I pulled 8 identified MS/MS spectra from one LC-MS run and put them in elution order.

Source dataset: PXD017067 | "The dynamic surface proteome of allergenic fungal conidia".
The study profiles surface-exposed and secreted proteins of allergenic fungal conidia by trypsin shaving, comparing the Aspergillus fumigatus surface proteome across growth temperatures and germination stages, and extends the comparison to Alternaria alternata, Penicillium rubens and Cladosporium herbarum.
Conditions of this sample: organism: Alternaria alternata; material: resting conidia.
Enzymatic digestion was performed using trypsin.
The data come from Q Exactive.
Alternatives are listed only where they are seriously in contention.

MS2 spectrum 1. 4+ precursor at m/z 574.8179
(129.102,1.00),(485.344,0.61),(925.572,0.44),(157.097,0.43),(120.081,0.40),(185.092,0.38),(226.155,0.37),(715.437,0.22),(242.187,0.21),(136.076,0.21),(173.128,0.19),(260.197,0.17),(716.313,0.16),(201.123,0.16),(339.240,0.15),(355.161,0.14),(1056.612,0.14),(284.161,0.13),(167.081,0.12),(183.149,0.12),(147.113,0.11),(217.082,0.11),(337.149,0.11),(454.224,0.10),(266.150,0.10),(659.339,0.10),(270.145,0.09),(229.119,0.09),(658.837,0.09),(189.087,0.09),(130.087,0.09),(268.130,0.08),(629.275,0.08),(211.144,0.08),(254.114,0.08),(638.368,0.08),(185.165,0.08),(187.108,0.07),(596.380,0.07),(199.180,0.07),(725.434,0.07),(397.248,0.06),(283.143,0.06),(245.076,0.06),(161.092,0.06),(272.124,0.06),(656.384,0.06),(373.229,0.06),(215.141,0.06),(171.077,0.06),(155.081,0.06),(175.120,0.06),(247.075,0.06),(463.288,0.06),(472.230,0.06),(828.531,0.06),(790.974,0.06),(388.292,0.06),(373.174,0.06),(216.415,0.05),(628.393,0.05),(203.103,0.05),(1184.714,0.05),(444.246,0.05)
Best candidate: SPSTVEDPSVLKMPLTEPKLK - 99%
Formula: C102H174N24O33S | Precursor error: +1.3 ppm | Backbone bonds with an ion: 13 of 20 | Observed mass: 2295.242 Da
Identified fragments:
(129.102,1.00) y1-H2O,(485.344,0.61) y4,(925.572,0.44) y8,(157.097,0.43) a2,(120.081,0.40) unassigned,(185.092,0.38) b2,(226.155,0.37) internal PK,(715.437,0.22) y6,(242.187,0.21) y2-H2O,(136.076,0.21) unassigned,(173.128,0.19) internal TV-CO,(260.197,0.17) y2,(716.313,0.16) b7,(201.123,0.16) internal TV,(339.240,0.15) internal PKL,(355.161,0.14) b4-H2O,(1056.612,0.14) y9,(284.161,0.13) internal PSV,(167.081,0.12) b2-H2O,(183.149,0.12) internal PL-CO,(147.113,0.11) y1,(217.082,0.11) internal ED-CO,(337.149,0.11) unassigned,(454.224,0.10) b5-H2O,(266.150,0.10) internal PSV-H2O,(659.339,0.10) unassigned,(270.145,0.09) unassigned,(229.119,0.09) internal VE,(658.837,0.09) unassigned,(189.087,0.09) internal ST,(130.087,0.09) y1-NH3,(268.130,0.08) unassigned,(629.275,0.08) internal PSTVED,(211.144,0.08) internal PL,(254.114,0.08) b3-H2O,(638.368,0.08) unassigned,(185.165,0.08) unassigned,(187.108,0.07) internal SV,(596.380,0.07) y5-H2O,(199.180,0.07) unassigned,(725.434,0.07) unassigned,(397.248,0.06) unassigned,(283.143,0.06) unassigned,(245.076,0.06) internal ED,(161.092,0.06) internal ST-CO,(272.124,0.06) b3,(656.384,0.06) internal PSVLKM,(373.229,0.06) internal LKM,(215.141,0.06) internal LT,(171.077,0.06) internal ST-H2O,(155.081,0.06) unassigned,(175.120,0.06) unassigned,(247.075,0.06) unassigned,(463.288,0.06) y8++,(472.230,0.06) unassigned,(828.531,0.06) y7,(790.974,0.06) y14++,(388.292,0.06) y3,(373.174,0.06) b4,(216.415,0.05) unassigned,(628.393,0.05) unassigned,(203.103,0.05) unassigned,(1184.714,0.05) y10,(444.246,0.05) unassigned

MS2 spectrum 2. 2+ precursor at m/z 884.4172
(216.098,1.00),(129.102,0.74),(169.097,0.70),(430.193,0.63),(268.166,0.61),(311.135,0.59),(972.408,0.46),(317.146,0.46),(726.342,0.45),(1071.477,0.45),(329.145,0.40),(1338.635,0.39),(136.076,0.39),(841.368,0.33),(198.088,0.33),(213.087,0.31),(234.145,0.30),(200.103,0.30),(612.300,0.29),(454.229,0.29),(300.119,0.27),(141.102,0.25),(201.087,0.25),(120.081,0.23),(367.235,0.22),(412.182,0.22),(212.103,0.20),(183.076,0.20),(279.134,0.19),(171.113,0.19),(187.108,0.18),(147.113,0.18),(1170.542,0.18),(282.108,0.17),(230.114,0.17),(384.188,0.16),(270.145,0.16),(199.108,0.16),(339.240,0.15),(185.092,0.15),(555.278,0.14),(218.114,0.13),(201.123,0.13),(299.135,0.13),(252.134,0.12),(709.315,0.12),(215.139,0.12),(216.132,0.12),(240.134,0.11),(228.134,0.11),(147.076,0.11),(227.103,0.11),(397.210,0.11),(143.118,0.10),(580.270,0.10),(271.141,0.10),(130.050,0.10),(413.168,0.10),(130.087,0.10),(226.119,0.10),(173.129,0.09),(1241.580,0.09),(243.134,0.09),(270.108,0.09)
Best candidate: [+42.0106]-ASQTPAVVMDNGTGYSK - 99%
Formula: C74H118N20O28S | Precursor error: +3.0 ppm | Backbone bonds with an ion: 15 of 16 | Observed mass: 1766.820 Da
Identified fragments:
(216.098,1.00) internal SQ,(129.102,0.74) y1-H2O,(169.097,0.70) internal PA,(430.193,0.63) b4,(268.166,0.61) internal PAV,(311.135,0.59) b3-H2O,(972.408,0.46) y9,(317.146,0.46) internal SQT,(726.342,0.45) y7,(1071.477,0.45) y10,(329.145,0.40) b3,(1338.635,0.39) y13,(136.076,0.39) immonium Y,(841.368,0.33) y8,(198.088,0.33) internal SQ-H2O,(213.087,0.31) unassigned,(234.145,0.30) y2,(200.103,0.30) unassigned,(612.300,0.29) y6,(454.229,0.29) y4,(300.119,0.27) unassigned,(141.102,0.25) internal PA-CO,(201.087,0.25) b2,(120.081,0.23) unassigned,(367.235,0.22) internal PAVV,(412.182,0.22) b4-H2O,(212.103,0.20) internal QT-H2O,(183.076,0.20) b2-H2O,(279.134,0.19) unassigned,(171.113,0.19) internal AV,(187.108,0.18) unassigned,(147.113,0.18) y1,(1170.542,0.18) y11,(282.108,0.17) unassigned,(230.114,0.17) internal QT,(384.188,0.16) unassigned,(270.145,0.16) internal TPA,(199.108,0.16) internal TP,(339.240,0.15) unassigned,(185.092,0.15) unassigned,(555.278,0.14) y5,(218.114,0.13) unassigned,(201.123,0.13) unassigned,(299.135,0.13) internal SQT-H2O,(252.134,0.12) internal TPA-H2O,(709.315,0.12) y7-NH3,(215.139,0.12) unassigned,(216.132,0.12) y2-H2O,(240.134,0.11) unassigned,(228.134,0.11) unassigned,(147.076,0.11) unassigned,(227.103,0.11) unassigned,(397.210,0.11) y3,(143.118,0.10) internal AV-CO,(580.270,0.10) b6-H2O,(271.141,0.10) unassigned,(130.050,0.10) unassigned,(413.168,0.10) b4-NH3,(130.087,0.10) y1-NH3,(226.119,0.10) unassigned,(173.129,0.09) unassigned,(1241.580,0.09) y12,(243.134,0.09) unassigned,(270.108,0.09) unassigned

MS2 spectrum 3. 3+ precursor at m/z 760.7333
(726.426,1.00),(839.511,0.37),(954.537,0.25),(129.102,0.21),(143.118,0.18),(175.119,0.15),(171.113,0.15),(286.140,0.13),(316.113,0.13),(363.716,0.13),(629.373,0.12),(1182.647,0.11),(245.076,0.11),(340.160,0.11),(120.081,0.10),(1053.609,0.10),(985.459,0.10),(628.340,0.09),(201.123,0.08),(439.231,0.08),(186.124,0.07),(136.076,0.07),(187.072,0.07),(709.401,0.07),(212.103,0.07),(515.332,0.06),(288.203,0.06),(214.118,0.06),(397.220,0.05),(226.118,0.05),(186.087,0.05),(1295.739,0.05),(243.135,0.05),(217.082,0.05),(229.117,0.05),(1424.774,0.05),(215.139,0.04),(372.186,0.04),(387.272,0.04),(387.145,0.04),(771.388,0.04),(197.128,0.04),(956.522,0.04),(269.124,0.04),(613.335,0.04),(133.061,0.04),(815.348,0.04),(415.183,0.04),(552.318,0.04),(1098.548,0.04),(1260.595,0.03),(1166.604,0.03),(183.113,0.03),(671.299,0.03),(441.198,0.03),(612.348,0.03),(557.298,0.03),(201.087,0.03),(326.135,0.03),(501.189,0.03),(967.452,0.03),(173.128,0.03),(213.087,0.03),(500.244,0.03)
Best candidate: VADEANAGKEIEVDLPNQVIR - 99%
Formula: C97H162N28O35 | Precursor error: +1.0 ppm | Backbone bonds with an ion: 16 of 20 | Observed mass: 2279.178 Da
Identified fragments:
(726.426,1.00) y6,(839.511,0.37) y7,(954.537,0.25) y8,(129.102,0.21) unassigned,(143.118,0.18) a2,(175.119,0.15) y1,(171.113,0.15) b2,(286.140,0.13) b3,(316.113,0.13) internal ADE,(363.716,0.13) y6++,(629.373,0.12) y5,(1182.647,0.11) y10,(245.076,0.11) internal DE,(340.160,0.11) internal PNQ,(120.081,0.10) unassigned,(1053.609,0.10) y9,(985.459,0.10) b10,(628.340,0.09) unassigned,(201.123,0.08) internal EV-CO,(439.231,0.08) internal PNQV,(186.124,0.07) internal GK,(136.076,0.07) unassigned,(187.072,0.07) internal AD,(709.401,0.07) y6-NH3,(212.103,0.07) internal PN,(515.332,0.06) y4,(288.203,0.06) y2,(214.118,0.06) unassigned,(397.220,0.05) unassigned,(226.118,0.05) unassigned,(186.087,0.05) internal AN,(1295.739,0.05) y11,(243.135,0.05) internal EI,(217.082,0.05) internal DE-CO,(229.117,0.05) internal EV,(1424.774,0.05) y12,(215.139,0.04) internal EI-CO,(372.186,0.04) unassigned,(387.272,0.04) y3,(387.145,0.04) unassigned,(771.388,0.04) unassigned,(197.128,0.04) unassigned,(956.522,0.04) unassigned,(269.124,0.04) unassigned,(613.335,0.04) unassigned,(133.061,0.04) unassigned,(815.348,0.04) unassigned,(415.183,0.04) b4,(552.318,0.04) internal PNQVI,(1098.548,0.04) b11,(1260.595,0.03) unassigned,(1166.604,0.03) unassigned,(183.113,0.03) unassigned,(671.299,0.03) b7,(441.198,0.03) unassigned,(612.348,0.03) y5-NH3,(557.298,0.03) unassigned,(201.087,0.03) internal EA,(326.135,0.03) unassigned,(501.189,0.03) unassigned,(967.452,0.03) b10-H2O,(173.128,0.03) unassigned,(213.087,0.03) unassigned,(500.244,0.03) unassigned

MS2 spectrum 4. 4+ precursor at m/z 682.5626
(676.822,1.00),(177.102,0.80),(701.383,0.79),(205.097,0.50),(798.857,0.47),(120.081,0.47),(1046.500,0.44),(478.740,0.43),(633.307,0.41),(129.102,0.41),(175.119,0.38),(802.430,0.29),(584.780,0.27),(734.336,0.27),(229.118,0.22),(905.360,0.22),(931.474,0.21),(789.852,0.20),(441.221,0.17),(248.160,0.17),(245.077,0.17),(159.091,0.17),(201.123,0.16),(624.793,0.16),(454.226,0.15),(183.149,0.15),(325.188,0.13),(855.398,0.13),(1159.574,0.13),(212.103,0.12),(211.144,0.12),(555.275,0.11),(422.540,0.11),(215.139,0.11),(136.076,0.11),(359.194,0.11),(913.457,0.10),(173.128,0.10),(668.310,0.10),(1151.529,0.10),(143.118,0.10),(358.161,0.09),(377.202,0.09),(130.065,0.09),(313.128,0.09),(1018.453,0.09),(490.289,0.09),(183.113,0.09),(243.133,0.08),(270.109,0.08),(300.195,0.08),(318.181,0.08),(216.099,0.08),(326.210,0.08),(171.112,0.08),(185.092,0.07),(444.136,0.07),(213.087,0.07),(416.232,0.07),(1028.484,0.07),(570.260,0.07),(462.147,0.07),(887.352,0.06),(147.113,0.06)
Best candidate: WSGLSGDSDLIEDSPPDMVREHER - 90%
Formula: C114H175N33O43S | Precursor error: -1.1 ppm | Backbone bonds with an ion: 11 of 23 | Observed mass: 2726.221 Da
Identified fragments:
(676.822,1.00) y11++,(177.102,0.80) unassigned,(701.383,0.79) unassigned,(205.097,0.50) unassigned,(798.857,0.47) y13++,(120.081,0.47) unassigned,(1046.500,0.44) unassigned,(478.740,0.43) y7++,(633.307,0.41) y10++,(129.102,0.41) unassigned,(175.119,0.38) y1,(802.430,0.29) unassigned,(584.780,0.27) y9++,(734.336,0.27) y12++,(229.118,0.22) unassigned,(905.360,0.22) b9,(931.474,0.21) unassigned,(789.852,0.20) y13-H2O++,(441.221,0.17) y3,(248.160,0.17) unassigned,(245.077,0.17) unassigned,(159.091,0.17) immonium W,(201.123,0.16) unassigned,(624.793,0.16) y10-NH3++,(454.226,0.15) unassigned,(183.149,0.15) unassigned,(325.188,0.13) unassigned,(855.398,0.13) y14++,(1159.574,0.13) unassigned,(212.103,0.12) unassigned,(211.144,0.12) unassigned,(555.275,0.11) unassigned,(422.540,0.11) y10+++,(215.139,0.11) unassigned,(136.076,0.11) unassigned,(359.194,0.11) unassigned,(913.457,0.10) unassigned,(173.128,0.10) unassigned,(668.310,0.10) y11-NH3++,(1151.529,0.10) y9-NH3,(143.118,0.10) unassigned,(358.161,0.09) internal IED,(377.202,0.09) unassigned,(130.065,0.09) unassigned,(313.128,0.09) b3-H2O,(1018.453,0.09) b10,(490.289,0.09) unassigned,(183.113,0.09) unassigned,(243.133,0.08) unassigned,(270.109,0.08) unassigned,(300.195,0.08) unassigned,(318.181,0.08) unassigned,(216.099,0.08) unassigned,(326.210,0.08) unassigned,(171.112,0.08) unassigned,(185.092,0.07) unassigned,(444.136,0.07) unassigned,(213.087,0.07) unassigned,(416.232,0.07) unassigned,(1028.484,0.07) unassigned,(570.260,0.07) y4,(462.147,0.07) unassigned,(887.352,0.06) b9-H2O,(147.113,0.06) unassigned

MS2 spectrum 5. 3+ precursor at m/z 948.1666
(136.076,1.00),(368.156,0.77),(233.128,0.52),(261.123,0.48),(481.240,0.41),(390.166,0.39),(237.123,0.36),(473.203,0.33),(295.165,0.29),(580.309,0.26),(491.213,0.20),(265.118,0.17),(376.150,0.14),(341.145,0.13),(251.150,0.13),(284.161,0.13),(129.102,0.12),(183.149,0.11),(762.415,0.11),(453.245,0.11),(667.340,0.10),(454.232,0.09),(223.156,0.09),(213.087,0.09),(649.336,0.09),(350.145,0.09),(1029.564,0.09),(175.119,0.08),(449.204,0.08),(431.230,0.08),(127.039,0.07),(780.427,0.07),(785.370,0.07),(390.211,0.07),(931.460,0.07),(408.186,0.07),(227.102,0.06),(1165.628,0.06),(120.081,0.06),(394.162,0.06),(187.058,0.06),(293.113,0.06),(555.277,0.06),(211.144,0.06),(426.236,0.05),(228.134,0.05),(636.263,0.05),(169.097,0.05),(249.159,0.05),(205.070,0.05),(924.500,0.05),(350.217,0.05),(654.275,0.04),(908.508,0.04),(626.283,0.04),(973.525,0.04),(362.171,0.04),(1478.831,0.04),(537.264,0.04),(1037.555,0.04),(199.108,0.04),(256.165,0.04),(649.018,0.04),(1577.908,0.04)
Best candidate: TEHIVSLKEQKPENITPIPYETYI - 90%
Formula: C130H204N30O41 | Precursor error: -0.7 ppm | Backbone bonds with an ion: 10 of 23 | Observed mass: 2841.478 Da
Identified fragments:
(136.076,1.00) immonium Y,(368.156,0.77) b3,(233.128,0.52) internal PY-CO,(261.123,0.48) internal PY,(481.240,0.41) b4,(390.166,0.39) internal PYE,(237.123,0.36) internal TY-CO,(473.203,0.33) unassigned,(295.165,0.29) y2,(580.309,0.26) b5,(491.213,0.20) internal PYET,(265.118,0.17) internal TY,(376.150,0.14) internal YET-H2O,(341.145,0.13) internal PEN,(251.150,0.13) internal HI,(284.161,0.13) unassigned,(129.102,0.12) unassigned,(183.149,0.11) internal PI-CO,(762.415,0.11) b7-H2O,(453.245,0.11) a4,(667.340,0.10) b6,(454.232,0.09) internal PENI,(223.156,0.09) internal HI-CO,(213.087,0.09) b2-H2O,(649.336,0.09) b6-H2O,(350.145,0.09) b3-H2O,(1029.564,0.09) b18++,(175.119,0.08) unassigned,(449.204,0.08) unassigned,(431.230,0.08) unassigned,(127.039,0.07) unassigned,(780.427,0.07) b7,(785.370,0.07) y6,(390.211,0.07) unassigned,(931.460,0.07) unassigned,(408.186,0.07) unassigned,(227.102,0.06) internal PE,(1165.628,0.06) b10,(120.081,0.06) unassigned,(394.162,0.06) internal YET,(187.058,0.06) unassigned,(293.113,0.06) internal YE,(555.277,0.06) internal PENIT,(211.144,0.06) internal PI,(426.236,0.05) internal NITP,(228.134,0.05) internal NI,(636.263,0.05) unassigned,(169.097,0.05) unassigned,(249.159,0.05) unassigned,(205.070,0.05) unassigned,(924.500,0.05) b16++,(350.217,0.05) internal HIV,(654.275,0.04) internal PYETY,(908.508,0.04) unassigned,(626.283,0.04) unassigned,(973.525,0.04) unassigned,(362.171,0.04) unassigned,(1478.831,0.04) unassigned,(537.264,0.04) unassigned,(1037.555,0.04) b9,(199.108,0.04) internal TP,(256.165,0.04) unassigned,(649.018,0.04) unassigned,(1577.908,0.04) unassigned

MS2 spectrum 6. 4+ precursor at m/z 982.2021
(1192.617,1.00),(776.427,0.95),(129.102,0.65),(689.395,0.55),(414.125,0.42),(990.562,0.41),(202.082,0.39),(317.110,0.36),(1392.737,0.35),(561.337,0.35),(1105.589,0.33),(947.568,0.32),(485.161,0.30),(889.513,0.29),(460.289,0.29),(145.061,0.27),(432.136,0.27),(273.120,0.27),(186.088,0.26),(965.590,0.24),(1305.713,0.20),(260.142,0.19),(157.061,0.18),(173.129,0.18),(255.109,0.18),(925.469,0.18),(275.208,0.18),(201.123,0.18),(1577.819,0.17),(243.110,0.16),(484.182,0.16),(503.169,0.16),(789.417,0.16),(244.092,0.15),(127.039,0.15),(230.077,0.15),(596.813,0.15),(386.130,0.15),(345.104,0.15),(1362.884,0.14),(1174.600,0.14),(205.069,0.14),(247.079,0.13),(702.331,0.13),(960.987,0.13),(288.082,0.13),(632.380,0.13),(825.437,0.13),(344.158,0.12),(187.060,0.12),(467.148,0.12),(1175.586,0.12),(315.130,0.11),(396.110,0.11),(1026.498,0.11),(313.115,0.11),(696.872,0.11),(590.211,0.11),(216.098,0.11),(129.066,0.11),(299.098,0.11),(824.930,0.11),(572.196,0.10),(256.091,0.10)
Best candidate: SGGDDASNQGQGVMKQAQDMASNAGQSISDTLSGATGQKK - 99%
Formula: C154H257N51O65S2 | Precursor error: -0.5 ppm | Backbone bonds with an ion: 23 of 39 | Observed mass: 3924.779 Da
Identified fragments:
(1192.617,1.00) y12,(776.427,0.95) y8,(129.102,0.65) y1-H2O,(689.395,0.55) y7,(414.125,0.42) b5-H2O,(990.562,0.41) y10,(202.082,0.39) b3,(317.110,0.36) b4,(1392.737,0.35) y14,(561.337,0.35) y5,(1105.589,0.33) y11,(947.568,0.32) unassigned,(485.161,0.30) b6-H2O,(889.513,0.29) y9,(460.289,0.29) y4,(145.061,0.27) b2,(432.136,0.27) b5,(273.120,0.27) internal ASN,(186.088,0.26) internal QG,(965.590,0.24) unassigned,(1305.713,0.20) y13,(260.142,0.19) internal MK,(157.061,0.18) unassigned,(173.129,0.18) internal SI-CO,(255.109,0.18) internal ASN-H2O,(925.469,0.18) y19++,(275.208,0.18) y2,(201.123,0.18) internal SI,(1577.819,0.17) y16,(243.110,0.16) internal NQ,(484.182,0.16) unassigned,(503.169,0.16) b6,(789.417,0.16) y16++,(244.092,0.15) internal QD,(127.039,0.15) unassigned,(230.077,0.15) internal GGD,(596.813,0.15) y12++,(386.130,0.15) unassigned,(345.104,0.15) internal GGDD,(1362.884,0.14) unassigned,(1174.600,0.14) y12-H2O,(205.069,0.14) unassigned,(247.079,0.13) unassigned,(702.331,0.13) unassigned,(960.987,0.13) y20++,(288.082,0.13) internal GDD,(632.380,0.13) y6,(825.437,0.13) y17++ iso1,(344.158,0.12) internal ASNA,(187.060,0.12) unassigned,(467.148,0.12) unassigned,(1175.586,0.12) y12-NH3,(315.130,0.11) internal AQD,(396.110,0.11) unassigned,(1026.498,0.11) y21++,(313.115,0.11) unassigned,(696.872,0.11) y14++,(590.211,0.11) b7,(216.098,0.11) internal QS,(129.066,0.11) internal AG,(299.098,0.11) b4-H2O,(824.930,0.11) y17++,(572.196,0.10) b7-H2O,(256.091,0.10) unassigned

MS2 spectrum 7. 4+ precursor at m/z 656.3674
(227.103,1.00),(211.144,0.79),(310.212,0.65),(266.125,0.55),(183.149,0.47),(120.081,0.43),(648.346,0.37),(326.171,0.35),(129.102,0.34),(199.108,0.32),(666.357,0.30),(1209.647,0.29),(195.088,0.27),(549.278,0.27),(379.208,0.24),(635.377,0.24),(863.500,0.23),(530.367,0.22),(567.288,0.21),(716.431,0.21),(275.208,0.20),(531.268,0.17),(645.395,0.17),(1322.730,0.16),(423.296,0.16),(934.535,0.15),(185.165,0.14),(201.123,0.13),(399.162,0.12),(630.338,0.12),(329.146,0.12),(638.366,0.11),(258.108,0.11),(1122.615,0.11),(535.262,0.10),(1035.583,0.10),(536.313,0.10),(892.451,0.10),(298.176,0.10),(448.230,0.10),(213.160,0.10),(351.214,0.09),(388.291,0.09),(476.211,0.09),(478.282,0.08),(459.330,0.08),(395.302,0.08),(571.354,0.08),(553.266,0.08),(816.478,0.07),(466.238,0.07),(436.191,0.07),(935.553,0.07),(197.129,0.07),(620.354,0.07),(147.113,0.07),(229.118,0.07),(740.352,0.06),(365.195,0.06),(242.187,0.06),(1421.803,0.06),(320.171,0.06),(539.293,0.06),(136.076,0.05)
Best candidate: GHAISTVPEVPLVISSTAFADAAIKK - 99%
Formula: C119H196N30O36 | Precursor error: -0.9 ppm | Backbone bonds with an ion: 22 of 25 | Observed mass: 2621.440 Da
Identified fragments:
(227.103,1.00) internal PE,(211.144,0.79) internal PL,(310.212,0.65) internal VPL,(266.125,0.55) b3,(183.149,0.47) internal PL-CO,(120.081,0.43) immonium F,(648.346,0.37) b7-H2O,(326.171,0.35) internal VPE,(129.102,0.34) y1-H2O,(199.108,0.32) internal PE-CO,(666.357,0.30) b7,(1209.647,0.29) y12,(195.088,0.27) b2,(549.278,0.27) b6-H2O,(379.208,0.24) b4,(635.377,0.24) internal PEVPLV,(863.500,0.23) y8,(530.367,0.22) y5,(567.288,0.21) b6,(716.431,0.21) y7,(275.208,0.20) y2,(531.268,0.17) unassigned,(645.395,0.17) y6,(1322.730,0.16) y13,(423.296,0.16) internal PLVI,(934.535,0.15) y9,(185.165,0.14) internal LV-CO,(201.123,0.13) internal IS,(399.162,0.12) unassigned,(630.338,0.12) unassigned,(329.146,0.12) internal ADAA,(638.366,0.11) a7,(258.108,0.11) internal ADA,(1122.615,0.11) y11,(535.262,0.10) unassigned,(1035.583,0.10) y10,(536.313,0.10) unassigned,(892.451,0.10) b9,(298.176,0.10) internal TVP,(448.230,0.10) b5-H2O,(213.160,0.10) internal LV,(351.214,0.09) a4,(388.291,0.09) y3,(476.211,0.09) unassigned,(478.282,0.08) unassigned,(459.330,0.08) y4,(395.302,0.08) unassigned,(571.354,0.08) unassigned,(553.266,0.08) unassigned,(816.478,0.07) y16++,(466.238,0.07) b5,(436.191,0.07) unassigned,(935.553,0.07) unassigned,(197.129,0.07) internal VP,(620.354,0.07) unassigned,(147.113,0.07) y1,(229.118,0.07) internal EV,(740.352,0.06) unassigned,(365.195,0.06) unassigned,(242.187,0.06) internal IK,(1421.803,0.06) y14,(320.171,0.06) unassigned,(539.293,0.06) a6,(136.076,0.05) unassigned

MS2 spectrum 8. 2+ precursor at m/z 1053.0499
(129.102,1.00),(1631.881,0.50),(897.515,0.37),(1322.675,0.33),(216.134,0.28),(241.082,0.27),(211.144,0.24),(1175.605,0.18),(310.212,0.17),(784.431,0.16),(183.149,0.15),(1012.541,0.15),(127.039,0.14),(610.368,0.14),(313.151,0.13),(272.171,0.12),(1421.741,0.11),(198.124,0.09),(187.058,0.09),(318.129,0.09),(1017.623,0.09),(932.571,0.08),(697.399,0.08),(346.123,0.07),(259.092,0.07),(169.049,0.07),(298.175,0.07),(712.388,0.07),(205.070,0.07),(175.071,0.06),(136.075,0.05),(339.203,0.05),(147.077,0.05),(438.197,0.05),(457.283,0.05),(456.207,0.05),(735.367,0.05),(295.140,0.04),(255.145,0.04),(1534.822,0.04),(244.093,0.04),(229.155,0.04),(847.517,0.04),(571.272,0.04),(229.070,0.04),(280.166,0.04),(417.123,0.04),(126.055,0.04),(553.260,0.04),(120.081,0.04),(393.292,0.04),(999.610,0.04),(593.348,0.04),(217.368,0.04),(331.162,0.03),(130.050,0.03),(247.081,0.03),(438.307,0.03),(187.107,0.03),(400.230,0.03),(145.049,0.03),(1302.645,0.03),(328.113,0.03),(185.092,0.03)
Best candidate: [+42.0106]-TDSKPLVFYDISSPIQPR - 99%
Formula: C96H149N23O30 | Precursor error: +0.6 ppm | Backbone bonds with an ion: 14 of 17 | Observed mass: 2104.085 Da
Identified fragments:
(129.102,1.00) unassigned,(1631.881,0.50) y14,(897.515,0.37) y8,(1322.675,0.33) y11,(216.134,0.28) internal SK,(241.082,0.27) b2-H2O,(211.144,0.24) internal PL,(1175.605,0.18) y10,(310.212,0.17) internal PLV,(784.431,0.16) y7,(183.149,0.15) internal PL-CO,(1012.541,0.15) y9,(127.039,0.14) unassigned,(610.368,0.14) y5,(313.151,0.13) internal DSK-H2O,(272.171,0.12) y2,(1421.741,0.11) y12,(198.124,0.09) internal SK-H2O,(187.058,0.09) unassigned,(318.129,0.09) a3,(1017.623,0.09) unassigned,(932.571,0.08) unassigned,(697.399,0.08) y6,(346.123,0.07) b3,(259.092,0.07) b2,(169.049,0.07) unassigned,(298.175,0.07) internal SPI,(712.388,0.07) unassigned,(205.070,0.07) unassigned,(175.071,0.06) internal SS,(136.075,0.05) immonium Y,(339.203,0.05) internal PIQ,(147.077,0.05) internal SS-CO,(438.197,0.05) unassigned,(457.283,0.05) internal PLVF,(456.207,0.05) b4-H2O,(735.367,0.05) internal PLVFYD,(295.140,0.04) unassigned,(255.145,0.04) y2-NH3,(1534.822,0.04) y13,(244.093,0.04) unassigned,(229.155,0.04) unassigned,(847.517,0.04) unassigned,(571.272,0.04) b5,(229.070,0.04) unassigned,(280.166,0.04) internal SPI-H2O,(417.123,0.04) unassigned,(126.055,0.04) unassigned,(553.260,0.04) b5-H2O,(120.081,0.04) immonium F,(393.292,0.04) unassigned,(999.610,0.04) unassigned,(593.348,0.04) unassigned,(217.368,0.04) unassigned,(331.162,0.03) internal DSK,(130.050,0.03) unassigned,(247.081,0.03) unassigned,(438.307,0.03) internal KPLV,(187.107,0.03) unassigned,(400.230,0.03) y3,(145.049,0.03) unassigned,(1302.645,0.03) unassigned,(328.113,0.03) b3-H2O,(185.092,0.03) internal SP